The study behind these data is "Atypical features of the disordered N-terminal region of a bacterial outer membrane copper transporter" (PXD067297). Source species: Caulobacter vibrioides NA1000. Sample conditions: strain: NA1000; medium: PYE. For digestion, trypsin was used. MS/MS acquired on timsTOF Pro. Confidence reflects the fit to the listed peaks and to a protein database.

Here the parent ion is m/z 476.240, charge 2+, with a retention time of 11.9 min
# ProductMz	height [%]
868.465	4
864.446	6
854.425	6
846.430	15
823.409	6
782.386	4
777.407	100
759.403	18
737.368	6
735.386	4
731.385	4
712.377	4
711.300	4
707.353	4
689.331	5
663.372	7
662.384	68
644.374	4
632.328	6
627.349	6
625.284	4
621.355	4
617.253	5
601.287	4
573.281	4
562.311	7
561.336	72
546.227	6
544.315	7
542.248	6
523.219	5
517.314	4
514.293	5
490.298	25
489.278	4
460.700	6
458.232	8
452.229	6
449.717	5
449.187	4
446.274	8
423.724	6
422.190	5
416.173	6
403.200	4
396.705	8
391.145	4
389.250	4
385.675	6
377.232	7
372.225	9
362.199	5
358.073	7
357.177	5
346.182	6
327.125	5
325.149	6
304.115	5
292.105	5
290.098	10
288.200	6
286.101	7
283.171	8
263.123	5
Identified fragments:
| m/z | ion |
|---|---|
| 288.200 | y2 |
| 389.250 | y3 |
| 490.298 | y4 |
| 561.336 | y5 |
| 662.384 | y6 |
| 777.407 | y7 |
| 864.446 | y8 |
| 290.098 | b3 |
| 391.145 | b4 |
| 372.225 | y3-NH3 |
| 544.315 | y5-NH3 |
| 644.374 | y6-H2O |
| 759.403 | y7-H2O |
| 846.430 | y8-H2O |
| 423.724 | y8-H2O++ |
| 286.101 | int SDT-H2O |
| 304.115 | int SDT |
Rank 1: SSDTATTLR
Match confidence: 99%
Also possible: n/a
PTMs: none; Calculated mass: 950.4669 Da; Bond coverage: 7 of 8; Species: Caulobacter vibrioides; Observed mass: 950.465 Da